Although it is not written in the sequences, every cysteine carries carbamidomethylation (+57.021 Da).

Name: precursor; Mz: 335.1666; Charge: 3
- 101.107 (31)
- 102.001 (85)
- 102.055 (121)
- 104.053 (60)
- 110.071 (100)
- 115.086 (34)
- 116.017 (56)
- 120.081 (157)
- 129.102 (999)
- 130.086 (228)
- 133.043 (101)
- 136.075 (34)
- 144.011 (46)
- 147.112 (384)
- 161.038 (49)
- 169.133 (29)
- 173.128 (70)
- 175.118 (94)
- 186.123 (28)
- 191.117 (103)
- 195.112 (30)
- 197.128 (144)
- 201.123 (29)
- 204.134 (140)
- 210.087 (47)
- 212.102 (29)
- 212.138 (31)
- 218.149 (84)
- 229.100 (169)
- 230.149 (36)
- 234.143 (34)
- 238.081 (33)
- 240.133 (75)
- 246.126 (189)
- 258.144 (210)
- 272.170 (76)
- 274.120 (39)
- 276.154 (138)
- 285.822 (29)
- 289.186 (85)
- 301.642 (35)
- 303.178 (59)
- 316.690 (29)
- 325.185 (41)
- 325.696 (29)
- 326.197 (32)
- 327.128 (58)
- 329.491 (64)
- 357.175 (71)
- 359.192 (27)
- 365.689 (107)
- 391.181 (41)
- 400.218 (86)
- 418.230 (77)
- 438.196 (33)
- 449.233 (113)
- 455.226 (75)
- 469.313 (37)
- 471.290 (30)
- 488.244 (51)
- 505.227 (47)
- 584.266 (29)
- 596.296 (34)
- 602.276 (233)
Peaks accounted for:
101.107,immonium K
102.055,immonium E
129.102,y1-H2O
130.086,y1-NH3
133.043,a1
147.112,y1
246.126,a2
258.144,y2-H2O
274.120,b2
276.154,y2
301.642,y5²⁺
327.128,int. PND
329.491,parent-NH3³⁺
357.175,y6-NH3²⁺
365.689,y6²⁺
391.181,y3
455.226,int. KPND
505.227,y4
584.266,y5-H2O
602.276,y5
Leading candidate: CIKPNDEK (confident, 99%)
Chemical formula: C41H70N12O15S; Monoisotopic mass: 1002.4804 Da; Error: -2.4 ppm; Matched intensity: 54%; Bonds covered: 6 of 7; Residues whose order the peaks leave open: C1-I2

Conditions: This sample is of Homo sapiens origin. Experimental condition: material: primary fallopian tube epithelial cells. Proteolysis: trypsin. Tandem mass spectra were obtained by HCD.